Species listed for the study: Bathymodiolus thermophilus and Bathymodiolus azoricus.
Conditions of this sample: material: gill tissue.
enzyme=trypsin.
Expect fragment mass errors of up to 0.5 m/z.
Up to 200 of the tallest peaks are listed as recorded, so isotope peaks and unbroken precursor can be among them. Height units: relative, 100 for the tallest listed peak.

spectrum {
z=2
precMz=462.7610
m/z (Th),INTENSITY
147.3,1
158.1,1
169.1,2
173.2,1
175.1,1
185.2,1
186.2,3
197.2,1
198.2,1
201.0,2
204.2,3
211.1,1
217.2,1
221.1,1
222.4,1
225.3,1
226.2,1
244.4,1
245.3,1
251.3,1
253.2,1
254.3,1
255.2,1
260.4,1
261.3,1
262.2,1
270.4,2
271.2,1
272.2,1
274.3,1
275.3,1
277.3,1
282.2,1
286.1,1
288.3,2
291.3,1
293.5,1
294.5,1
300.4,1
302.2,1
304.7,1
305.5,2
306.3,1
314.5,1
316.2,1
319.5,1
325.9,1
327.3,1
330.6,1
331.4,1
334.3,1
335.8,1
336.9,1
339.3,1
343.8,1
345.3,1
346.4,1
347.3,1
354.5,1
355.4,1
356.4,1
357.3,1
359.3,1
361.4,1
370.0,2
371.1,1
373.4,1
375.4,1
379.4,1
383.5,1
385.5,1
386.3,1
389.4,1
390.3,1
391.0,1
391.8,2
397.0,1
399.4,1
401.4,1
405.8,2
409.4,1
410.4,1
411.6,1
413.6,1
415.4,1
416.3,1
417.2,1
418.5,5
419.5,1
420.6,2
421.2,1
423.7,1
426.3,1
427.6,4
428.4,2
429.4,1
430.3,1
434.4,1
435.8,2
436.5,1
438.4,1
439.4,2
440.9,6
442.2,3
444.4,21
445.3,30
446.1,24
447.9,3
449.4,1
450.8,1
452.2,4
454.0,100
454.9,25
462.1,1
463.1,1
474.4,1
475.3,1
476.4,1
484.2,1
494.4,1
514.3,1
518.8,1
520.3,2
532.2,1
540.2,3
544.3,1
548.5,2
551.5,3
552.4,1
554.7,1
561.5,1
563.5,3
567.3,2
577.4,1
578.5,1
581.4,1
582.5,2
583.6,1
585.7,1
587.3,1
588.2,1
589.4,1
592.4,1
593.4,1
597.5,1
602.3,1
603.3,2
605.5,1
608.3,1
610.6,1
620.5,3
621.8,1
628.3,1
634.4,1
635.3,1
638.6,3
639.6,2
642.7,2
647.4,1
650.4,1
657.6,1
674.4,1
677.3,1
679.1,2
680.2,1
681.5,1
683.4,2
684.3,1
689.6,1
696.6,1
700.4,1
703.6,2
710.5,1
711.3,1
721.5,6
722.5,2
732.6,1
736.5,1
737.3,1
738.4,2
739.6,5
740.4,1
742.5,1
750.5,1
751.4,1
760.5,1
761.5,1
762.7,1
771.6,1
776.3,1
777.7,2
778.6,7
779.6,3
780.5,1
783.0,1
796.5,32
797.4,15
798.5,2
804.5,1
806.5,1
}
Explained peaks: 169.1 b2-17, 204.2 y2, 454.0 parent-18^2+, 551.5 y5, 552.4 y5 13C, 638.6 y6, 639.6 y6 13C, 739.6 y7, 740.4 y7 13C, 796.5 y8, 797.4 y8 13C
Shortlist:
#1 KGTSVFTGK (99%)
Modified residues: none
Chemical formula: C41H69N11O13
Error: -0.2 ppm
Share of listed intensity explained: 34%
Cleavages seen: 5 of 8
Precursor neutral mass: 923.507 Da
Residues whose order the peaks leave open: V5-T7, G8-K9